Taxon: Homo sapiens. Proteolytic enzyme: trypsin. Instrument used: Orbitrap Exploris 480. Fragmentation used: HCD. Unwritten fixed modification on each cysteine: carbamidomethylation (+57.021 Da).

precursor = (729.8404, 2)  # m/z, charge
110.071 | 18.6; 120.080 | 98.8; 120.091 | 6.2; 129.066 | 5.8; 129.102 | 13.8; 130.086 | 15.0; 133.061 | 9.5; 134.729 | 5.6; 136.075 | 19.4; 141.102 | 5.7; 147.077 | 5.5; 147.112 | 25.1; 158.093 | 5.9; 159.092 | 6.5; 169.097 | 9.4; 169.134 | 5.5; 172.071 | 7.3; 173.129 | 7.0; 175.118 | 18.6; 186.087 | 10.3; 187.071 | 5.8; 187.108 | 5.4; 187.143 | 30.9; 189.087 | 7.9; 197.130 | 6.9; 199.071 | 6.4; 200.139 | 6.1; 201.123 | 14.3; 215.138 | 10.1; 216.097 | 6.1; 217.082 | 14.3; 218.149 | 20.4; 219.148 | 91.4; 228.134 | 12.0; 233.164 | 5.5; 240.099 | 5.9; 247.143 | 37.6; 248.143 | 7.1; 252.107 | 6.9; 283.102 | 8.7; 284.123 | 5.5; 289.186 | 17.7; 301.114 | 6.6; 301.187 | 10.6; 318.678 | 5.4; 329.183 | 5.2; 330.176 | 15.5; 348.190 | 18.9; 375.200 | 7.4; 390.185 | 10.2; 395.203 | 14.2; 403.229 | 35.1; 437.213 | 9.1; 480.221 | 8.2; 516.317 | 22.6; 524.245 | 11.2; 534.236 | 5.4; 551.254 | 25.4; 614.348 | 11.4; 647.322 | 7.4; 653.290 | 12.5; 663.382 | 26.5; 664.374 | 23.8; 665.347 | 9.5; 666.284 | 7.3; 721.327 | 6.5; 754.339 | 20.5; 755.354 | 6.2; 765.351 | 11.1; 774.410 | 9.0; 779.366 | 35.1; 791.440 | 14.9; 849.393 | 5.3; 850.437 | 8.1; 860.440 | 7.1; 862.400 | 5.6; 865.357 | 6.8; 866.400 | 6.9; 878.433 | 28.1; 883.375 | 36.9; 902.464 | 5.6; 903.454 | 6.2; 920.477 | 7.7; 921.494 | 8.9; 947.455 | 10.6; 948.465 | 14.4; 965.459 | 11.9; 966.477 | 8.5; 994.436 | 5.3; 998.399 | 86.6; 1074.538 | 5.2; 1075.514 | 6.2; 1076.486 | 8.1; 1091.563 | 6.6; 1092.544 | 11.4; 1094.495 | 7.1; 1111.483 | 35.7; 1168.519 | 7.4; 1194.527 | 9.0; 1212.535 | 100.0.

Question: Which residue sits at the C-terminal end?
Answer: R, that is, arginine.

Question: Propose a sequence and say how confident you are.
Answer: FVTLDETEEGYR (prob. 99%)

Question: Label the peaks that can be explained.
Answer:
175.118  y1
395.203  y3
524.245  y4
653.290  y5
754.339  y6
883.375  y7
998.399  y8
1111.483  y9
1212.535  y10
247.143  b2
348.190  b3
158.093  y1-NH3
865.357  y7-H2O
1194.527  y10-H2O
330.176  b3-H2O
219.148  a2
721.327  p-NH3++
173.129  internal VT-CO
187.071  internal EG
187.143  internal TL-CO
197.130  internal TL-H2O
201.123  internal VT
215.138  internal TL
120.080  imm(F)
136.075  imm(Y)

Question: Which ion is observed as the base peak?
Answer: The peak at m/z 1212.535 is the ion y10, which here means the last 10 residues (TLDETEEGYR), charge 1+.